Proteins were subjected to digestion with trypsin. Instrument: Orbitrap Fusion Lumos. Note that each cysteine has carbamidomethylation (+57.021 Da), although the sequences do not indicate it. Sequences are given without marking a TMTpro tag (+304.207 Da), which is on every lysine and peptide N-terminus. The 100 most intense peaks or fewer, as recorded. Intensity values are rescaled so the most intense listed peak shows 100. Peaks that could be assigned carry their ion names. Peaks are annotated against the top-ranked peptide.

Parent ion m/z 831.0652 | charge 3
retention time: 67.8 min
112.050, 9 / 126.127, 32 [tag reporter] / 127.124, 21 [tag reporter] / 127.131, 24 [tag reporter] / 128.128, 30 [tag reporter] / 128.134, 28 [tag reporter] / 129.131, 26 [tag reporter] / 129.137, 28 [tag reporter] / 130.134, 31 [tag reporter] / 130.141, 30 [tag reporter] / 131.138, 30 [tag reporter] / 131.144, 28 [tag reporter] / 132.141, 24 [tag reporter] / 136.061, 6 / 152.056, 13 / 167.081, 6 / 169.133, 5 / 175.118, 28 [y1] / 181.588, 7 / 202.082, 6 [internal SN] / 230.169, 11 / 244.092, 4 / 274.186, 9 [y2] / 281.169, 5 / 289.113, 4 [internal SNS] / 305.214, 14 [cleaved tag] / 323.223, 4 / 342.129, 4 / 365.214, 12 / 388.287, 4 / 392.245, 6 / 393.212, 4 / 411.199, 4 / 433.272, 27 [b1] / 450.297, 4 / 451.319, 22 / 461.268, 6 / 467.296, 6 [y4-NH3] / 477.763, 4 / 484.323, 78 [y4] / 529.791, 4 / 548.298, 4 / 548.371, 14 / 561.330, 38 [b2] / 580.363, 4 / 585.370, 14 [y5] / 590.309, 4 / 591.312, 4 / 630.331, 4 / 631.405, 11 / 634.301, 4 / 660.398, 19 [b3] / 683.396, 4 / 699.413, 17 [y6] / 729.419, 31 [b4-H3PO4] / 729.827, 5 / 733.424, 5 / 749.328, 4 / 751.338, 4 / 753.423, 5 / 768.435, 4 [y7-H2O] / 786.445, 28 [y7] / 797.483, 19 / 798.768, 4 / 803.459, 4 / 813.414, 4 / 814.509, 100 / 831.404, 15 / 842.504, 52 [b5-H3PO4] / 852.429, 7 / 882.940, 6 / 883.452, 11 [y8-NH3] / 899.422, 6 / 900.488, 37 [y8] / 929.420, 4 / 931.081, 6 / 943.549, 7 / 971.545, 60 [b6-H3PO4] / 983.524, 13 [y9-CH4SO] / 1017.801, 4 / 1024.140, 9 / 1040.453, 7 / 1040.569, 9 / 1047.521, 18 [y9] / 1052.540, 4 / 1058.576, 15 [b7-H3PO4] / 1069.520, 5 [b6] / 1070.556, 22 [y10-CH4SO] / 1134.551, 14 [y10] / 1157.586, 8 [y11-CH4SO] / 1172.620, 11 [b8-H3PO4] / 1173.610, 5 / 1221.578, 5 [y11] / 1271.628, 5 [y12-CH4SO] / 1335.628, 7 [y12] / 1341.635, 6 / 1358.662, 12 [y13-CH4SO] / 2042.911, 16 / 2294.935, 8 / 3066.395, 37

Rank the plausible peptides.
QQVS[Phospho]LESNSSM[Oxidation]NSNTPLVR (confident)

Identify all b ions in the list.
b1, b2, b3 and b6.